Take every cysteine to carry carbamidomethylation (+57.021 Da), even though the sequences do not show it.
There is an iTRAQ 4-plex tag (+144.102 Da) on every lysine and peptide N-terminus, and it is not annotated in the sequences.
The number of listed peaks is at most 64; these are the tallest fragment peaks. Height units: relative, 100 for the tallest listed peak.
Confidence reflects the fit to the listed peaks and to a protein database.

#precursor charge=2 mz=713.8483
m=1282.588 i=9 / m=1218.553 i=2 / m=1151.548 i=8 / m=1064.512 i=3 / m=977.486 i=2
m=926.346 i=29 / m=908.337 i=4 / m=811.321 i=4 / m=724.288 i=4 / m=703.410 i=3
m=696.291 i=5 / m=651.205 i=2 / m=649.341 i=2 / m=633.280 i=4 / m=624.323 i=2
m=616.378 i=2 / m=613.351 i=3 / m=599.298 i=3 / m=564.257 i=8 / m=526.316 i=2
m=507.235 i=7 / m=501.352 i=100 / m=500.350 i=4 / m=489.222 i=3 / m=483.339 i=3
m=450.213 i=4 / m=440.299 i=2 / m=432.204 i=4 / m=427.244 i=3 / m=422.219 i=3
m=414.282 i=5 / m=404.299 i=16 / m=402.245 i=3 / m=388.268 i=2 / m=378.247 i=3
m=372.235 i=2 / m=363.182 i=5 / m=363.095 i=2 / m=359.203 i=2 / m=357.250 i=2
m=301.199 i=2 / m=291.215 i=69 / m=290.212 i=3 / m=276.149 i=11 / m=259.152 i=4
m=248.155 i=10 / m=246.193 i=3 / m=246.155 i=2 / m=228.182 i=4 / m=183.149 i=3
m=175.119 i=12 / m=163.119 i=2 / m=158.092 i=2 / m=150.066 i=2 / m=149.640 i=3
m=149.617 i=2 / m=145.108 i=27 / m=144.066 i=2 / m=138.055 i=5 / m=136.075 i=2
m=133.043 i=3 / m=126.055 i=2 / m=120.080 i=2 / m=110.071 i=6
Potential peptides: {"MSSGGCSDPLK": 0.99}
Modified residues: only the fixed ones
Calculated monoisotopic mass: 1425.6836 Da
Precursor mass error: -1.1 ppm
Intensity explained: 74%
Bond coverage: 10 of 10
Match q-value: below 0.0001
Organism: Mus musculus
Observed mass: 1425.682 Da
Peak annotations:
mz,ion
291.215,y1
404.299,y2
501.352,y3
616.378,y4
703.410,y5
977.486,y8
1064.512,y9
1151.548,y10
276.149,b1
363.182,b2
450.213,b3
507.235,b4
564.257,b5
724.288,b6
811.321,b7
926.346,b8
483.339,y3-H2O
432.204,b3-H2O
489.222,b4-H2O
908.337,b8-H2O
248.155,a1
422.219,a3
696.291,a6
363.095,int. CSD
133.043,C(cam) immonium
145.108,tag ion

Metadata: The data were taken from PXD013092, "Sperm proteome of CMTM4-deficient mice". Sample: Mus musculus. Sample details: material: sperm; itraq mix: Cmtm4 knockout and wild type. The digesting enzyme was trypsin. Run on Q Exactive.